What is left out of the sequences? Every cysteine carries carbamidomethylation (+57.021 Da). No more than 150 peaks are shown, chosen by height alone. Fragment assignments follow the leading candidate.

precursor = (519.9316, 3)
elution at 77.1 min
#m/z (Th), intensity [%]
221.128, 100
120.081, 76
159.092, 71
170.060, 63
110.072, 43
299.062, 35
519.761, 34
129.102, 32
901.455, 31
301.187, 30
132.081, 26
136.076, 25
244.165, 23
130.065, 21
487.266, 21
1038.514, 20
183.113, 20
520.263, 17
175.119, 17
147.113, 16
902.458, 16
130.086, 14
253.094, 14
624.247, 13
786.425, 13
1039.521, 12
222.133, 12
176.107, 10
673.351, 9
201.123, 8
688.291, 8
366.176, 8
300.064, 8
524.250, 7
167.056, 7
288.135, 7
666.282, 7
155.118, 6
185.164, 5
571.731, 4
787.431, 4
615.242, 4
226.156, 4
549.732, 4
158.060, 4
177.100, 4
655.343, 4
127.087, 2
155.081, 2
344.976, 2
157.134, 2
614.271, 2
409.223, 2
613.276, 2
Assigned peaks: y1 at 147.113, y2 at 244.165, y3 at 301.187, y4 at 487.266, y5 at 673.351, y6 at 786.425, y7 at 901.455, y8 at 1038.514, y11^2+ at 655.343, y1-H2O at 129.102, y1-NH3 at 130.086, y2-H2O at 226.156, a2 at 221.128, internal GP-CO at 127.087, internal GP at 155.081, internal HD at 253.094, internal IHD at 366.176, imm(H) at 110.072, imm(F) at 120.081, imm(W) at 159.092, a2 M+1 at 222.133, y6 M+1 at 787.431, y7 M+1 at 902.458, y8 M+1 at 1039.521
Matches: {"TFSAIHDLWWGPK": "confident"}
Modified residues: none | Elemental formula: C76H104N18O18 | Theoretical neutral mass: 1556.7776 Da | Precursor mass error: -3.0 ppm | Matched intensity: 61% | Residues whose order the peaks leave open: T1-F2, S3-I5

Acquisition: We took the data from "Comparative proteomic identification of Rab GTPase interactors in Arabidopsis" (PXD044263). This one is from Arabidopsis thaliana. The sample: strain: Col-0; material: roots; treatment: naphthyl acetic acid; dose: 5 µM; time: 3 days after treatment (17 days growth); medium: 0.3x Murashige and Skoog, 1% sucrose, liquid; extract: anti-GFP co-immunoprecipitation of crosslinked microsomes. enzyme=trypsin. These spectra were measured on Q Exactive.